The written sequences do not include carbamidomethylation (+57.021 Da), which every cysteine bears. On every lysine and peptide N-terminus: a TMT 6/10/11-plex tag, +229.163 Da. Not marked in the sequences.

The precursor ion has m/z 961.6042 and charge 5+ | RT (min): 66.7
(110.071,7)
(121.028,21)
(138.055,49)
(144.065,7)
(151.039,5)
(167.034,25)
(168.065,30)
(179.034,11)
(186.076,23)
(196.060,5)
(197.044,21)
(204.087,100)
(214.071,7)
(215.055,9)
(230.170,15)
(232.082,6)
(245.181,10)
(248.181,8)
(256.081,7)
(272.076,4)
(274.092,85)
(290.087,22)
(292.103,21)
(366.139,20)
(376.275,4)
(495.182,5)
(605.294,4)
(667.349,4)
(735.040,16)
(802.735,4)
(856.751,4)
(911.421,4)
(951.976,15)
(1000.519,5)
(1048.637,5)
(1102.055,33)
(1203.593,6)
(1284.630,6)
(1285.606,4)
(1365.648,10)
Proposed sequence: unidentified

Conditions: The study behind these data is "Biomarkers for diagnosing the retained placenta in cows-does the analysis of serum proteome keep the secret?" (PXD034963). The sample under study is from Bos taurus. Recorded for this sample: material: serum; time: 12-24 h after calving; mixed groups: retained placenta and physiologic puerperium samples plus pooled internal standard. The peptides come from proteins digested with trypsin. Acquisition instrument: Q Exactive.